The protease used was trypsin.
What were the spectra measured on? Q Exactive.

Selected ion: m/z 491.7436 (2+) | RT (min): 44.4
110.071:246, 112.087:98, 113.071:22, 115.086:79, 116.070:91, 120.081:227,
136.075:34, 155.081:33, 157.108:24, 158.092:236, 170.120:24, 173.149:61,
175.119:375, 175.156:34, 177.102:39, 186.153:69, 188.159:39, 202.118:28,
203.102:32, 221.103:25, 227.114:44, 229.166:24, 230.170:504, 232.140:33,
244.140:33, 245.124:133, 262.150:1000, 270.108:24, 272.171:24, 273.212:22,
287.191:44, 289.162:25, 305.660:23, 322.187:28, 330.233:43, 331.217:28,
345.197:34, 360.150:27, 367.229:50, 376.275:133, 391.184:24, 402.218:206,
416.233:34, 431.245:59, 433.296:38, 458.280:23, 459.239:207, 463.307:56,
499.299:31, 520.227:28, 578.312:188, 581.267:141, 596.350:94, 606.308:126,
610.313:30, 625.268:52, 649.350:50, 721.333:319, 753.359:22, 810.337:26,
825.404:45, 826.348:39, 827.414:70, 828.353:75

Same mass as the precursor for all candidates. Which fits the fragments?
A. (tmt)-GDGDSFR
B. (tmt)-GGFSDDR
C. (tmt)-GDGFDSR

Answer: C

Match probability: 0.99
Identified fragments: [(112.087, "imm R-NH3"), (120.081, "imm F"), (157.108, "y(1)-H2O"), (158.092, "y(1)-NH3"), (175.119, "y(1)"), (230.170, "cleaved tag"), (244.140, "y(2)-H2O"), (245.124, "y(2)-NH3"), (262.150, "y(2)"), (287.191, "b(1)"), (360.150, "y(3)-NH3"), (402.218, "b(2)"), (431.245, "a(3)"), (459.239, "b(3)"), (578.312, "a(4)"), (581.267, "y(5)"), (606.308, "b(4)"), (721.333, "b(5)")]